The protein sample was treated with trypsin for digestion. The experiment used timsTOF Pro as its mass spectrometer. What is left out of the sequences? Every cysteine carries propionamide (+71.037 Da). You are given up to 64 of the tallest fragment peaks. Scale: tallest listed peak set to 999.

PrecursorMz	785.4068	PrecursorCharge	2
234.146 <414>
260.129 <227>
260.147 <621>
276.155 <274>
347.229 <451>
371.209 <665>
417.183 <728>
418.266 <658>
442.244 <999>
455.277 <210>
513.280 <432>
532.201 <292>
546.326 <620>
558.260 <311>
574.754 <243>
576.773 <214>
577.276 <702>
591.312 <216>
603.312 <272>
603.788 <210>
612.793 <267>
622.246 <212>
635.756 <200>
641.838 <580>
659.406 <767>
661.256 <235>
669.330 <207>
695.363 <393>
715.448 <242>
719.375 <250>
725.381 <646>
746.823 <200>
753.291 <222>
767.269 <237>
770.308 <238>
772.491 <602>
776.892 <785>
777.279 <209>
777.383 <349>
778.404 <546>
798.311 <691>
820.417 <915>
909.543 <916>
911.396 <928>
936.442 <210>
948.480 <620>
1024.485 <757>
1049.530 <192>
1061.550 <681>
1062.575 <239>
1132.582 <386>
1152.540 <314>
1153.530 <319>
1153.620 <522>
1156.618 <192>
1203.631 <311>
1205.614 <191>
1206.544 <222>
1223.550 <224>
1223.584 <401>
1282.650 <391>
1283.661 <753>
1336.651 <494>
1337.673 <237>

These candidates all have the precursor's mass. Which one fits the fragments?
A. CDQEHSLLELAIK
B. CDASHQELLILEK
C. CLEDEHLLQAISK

Chosen: C (CLEDEHLLQAISK).

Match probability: 0.99
Peaks accounted for: 234.146 = y_2, 347.229 = y_3, 418.266 = y_4, 546.326 = y_5, 659.406 = y_6, 772.491 = y_7, 909.543 = y_8, 455.277 = y_8 2+, 1153.620 = y_10, 1282.650 = y_11, 641.838 = y_11 2+, 417.183 = b_3, 532.201 = b_4, 661.256 = b_5, 798.311 = b_6, 911.396 = b_7, 1024.485 = b_8, 1152.540 = b_9, 576.773 = b_9 2+, 1223.584 = b_10, 1336.651 = b_11, 1206.544 = b_10-NH3, 603.788 = b_10-NH3 2+, 260.147 = a_2, 776.892 = parent-NH3 2+